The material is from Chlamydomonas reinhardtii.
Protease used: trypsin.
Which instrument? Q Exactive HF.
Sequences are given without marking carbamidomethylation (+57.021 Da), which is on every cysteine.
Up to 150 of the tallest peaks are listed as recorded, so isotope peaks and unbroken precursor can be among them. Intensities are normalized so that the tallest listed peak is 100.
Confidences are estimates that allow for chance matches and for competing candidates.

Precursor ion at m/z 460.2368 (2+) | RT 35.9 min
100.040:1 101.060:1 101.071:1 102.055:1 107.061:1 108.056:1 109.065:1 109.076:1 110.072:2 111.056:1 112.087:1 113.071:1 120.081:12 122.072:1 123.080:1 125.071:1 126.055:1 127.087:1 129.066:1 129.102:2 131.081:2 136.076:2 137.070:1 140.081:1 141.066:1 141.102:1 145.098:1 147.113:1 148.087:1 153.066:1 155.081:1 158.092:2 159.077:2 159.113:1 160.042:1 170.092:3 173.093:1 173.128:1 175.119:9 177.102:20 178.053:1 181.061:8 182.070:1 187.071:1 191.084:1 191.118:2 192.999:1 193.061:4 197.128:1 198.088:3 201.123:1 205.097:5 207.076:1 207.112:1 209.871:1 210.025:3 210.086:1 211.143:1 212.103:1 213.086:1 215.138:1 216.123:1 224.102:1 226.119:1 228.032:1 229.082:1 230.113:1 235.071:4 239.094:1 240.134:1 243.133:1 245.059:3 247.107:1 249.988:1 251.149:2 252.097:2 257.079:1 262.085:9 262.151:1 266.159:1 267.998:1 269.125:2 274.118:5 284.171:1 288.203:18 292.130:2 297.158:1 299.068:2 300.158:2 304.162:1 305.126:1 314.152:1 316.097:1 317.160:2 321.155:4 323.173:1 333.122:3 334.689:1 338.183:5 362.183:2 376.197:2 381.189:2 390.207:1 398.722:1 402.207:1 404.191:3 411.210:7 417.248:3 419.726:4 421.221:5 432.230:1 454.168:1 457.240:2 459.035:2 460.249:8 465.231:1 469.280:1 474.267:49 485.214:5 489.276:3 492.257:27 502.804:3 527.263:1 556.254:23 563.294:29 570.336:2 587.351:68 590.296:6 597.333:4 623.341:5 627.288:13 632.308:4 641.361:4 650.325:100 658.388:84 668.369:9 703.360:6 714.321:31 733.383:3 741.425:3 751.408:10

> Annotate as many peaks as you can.
E immonium = 102.055; R-NH3 immonium = 112.087; y1-NH3 = 158.092; y1 = 175.119; b2-CH4SO = 198.088; b2-NH3 = 245.059; b2 = 262.085; b3-CH4SO = 269.125; y2 = 288.203; a3 = 305.126; b3-NH3 = 316.097; b3 = 333.122; y3 = 417.248; y4-NH3 = 457.240; y4 = 474.267; b5-H2O = 485.214; y5 = 587.351; y6-NH3 = 641.361; y6 = 658.388; y7-CH4SO = 741.425

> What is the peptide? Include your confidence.
NM[Oxidation]ALGELR, probability 99%
Probable second peptide in the scan: GFSAAM[Oxidation]YR, charge 2, m/z 459.71; its peaks: b2 = 205.097; b3 = 292.130; y2 = 338.183; y4 = 556.254; y5 = 627.288; y6 = 714.321